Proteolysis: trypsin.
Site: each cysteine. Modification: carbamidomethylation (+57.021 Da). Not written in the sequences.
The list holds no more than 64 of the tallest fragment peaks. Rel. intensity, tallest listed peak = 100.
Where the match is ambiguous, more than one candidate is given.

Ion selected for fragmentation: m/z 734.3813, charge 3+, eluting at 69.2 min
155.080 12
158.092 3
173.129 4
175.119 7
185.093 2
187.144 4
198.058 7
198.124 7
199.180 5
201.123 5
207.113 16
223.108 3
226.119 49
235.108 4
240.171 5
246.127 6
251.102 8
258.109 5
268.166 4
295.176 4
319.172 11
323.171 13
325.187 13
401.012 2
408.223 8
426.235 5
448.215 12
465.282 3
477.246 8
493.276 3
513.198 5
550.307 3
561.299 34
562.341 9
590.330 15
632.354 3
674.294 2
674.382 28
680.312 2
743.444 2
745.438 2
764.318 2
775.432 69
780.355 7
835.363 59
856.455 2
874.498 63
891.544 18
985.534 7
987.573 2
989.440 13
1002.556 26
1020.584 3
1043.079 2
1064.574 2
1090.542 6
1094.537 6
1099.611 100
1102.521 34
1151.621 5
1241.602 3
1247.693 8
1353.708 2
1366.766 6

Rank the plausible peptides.
YSFDPPGAPGIPQVTILESGR
Confidence: 99%

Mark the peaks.
155.08 (int PG), 158.09 (y1-NH3), 173.13 (int VT-CO), 175.12 (y1), 198.12 (int PQ-CO), 201.12 (int VT), 207.11 (int SF-CO), 223.11 (a2), 226.12 (int PQ), 235.11 (int SF), 251.10 (b2), 268.17 (int PGI), 319.17 (y3), 323.17 (int PPGA), 325.19 (int PQV), 426.24 (int PQVT), 448.22 (y4), 477.25 (int PPGAPG), 493.28 (int PGIPQ), 513.20 (b4), 550.31 (y10(2+)), 561.30 (y5), 674.38 (y6), 764.32 (b7), 775.43 (y7), 835.36 (b8), 874.50 (y8), 985.53 (y9-NH3), 989.44 (b10), 1002.56 (y9), 1099.61 (y10), 1102.52 (b11), 1366.77 (y13)

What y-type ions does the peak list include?
y1, y3, y4, y5, y6, y7, y8, y9, y10 and y13.

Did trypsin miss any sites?
None present.

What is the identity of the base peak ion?
What appears at m/z 1099.611 is y10, namely the last 10 residues (PQVTILESGR), charge 1+.